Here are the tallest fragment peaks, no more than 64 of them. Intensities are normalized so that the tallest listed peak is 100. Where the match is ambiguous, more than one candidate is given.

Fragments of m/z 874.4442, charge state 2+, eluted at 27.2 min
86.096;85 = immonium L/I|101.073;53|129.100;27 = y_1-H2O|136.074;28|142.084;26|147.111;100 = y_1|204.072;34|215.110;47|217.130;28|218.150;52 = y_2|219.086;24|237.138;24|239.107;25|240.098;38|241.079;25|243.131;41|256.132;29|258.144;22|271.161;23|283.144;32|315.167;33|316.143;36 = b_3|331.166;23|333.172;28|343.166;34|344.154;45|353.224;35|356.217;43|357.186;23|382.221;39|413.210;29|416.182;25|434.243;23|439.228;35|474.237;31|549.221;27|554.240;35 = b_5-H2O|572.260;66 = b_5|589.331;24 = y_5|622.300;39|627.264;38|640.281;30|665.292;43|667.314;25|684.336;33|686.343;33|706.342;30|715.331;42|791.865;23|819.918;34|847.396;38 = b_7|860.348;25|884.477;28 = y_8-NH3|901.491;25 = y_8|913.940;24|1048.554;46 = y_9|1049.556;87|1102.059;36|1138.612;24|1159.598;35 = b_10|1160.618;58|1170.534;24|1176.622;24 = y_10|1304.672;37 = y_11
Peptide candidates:
- SDLQQQFQALEELAK 0.99
Mods: none | Formula: C76H122N20O27 | Precursor mass error: -2.8 ppm | Matched intensity: 29% | From protein: Glutamine-rich protein 2 (LOC102654344, A0A7M7L5T3) | Protein's organism: Apis mellifera | Measured neutral mass: 1746.874 Da | Specificity: one end was not made by the enzyme

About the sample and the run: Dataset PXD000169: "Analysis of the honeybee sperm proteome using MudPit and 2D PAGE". The sample was prepared from Apis mellifera. Sample conditions: material: sperm; time: adult male, 2-3 weeks after emergence; method: MudPIT, strong cation exchange then C18, Agilent QTOF. The digesting enzyme was trypsin.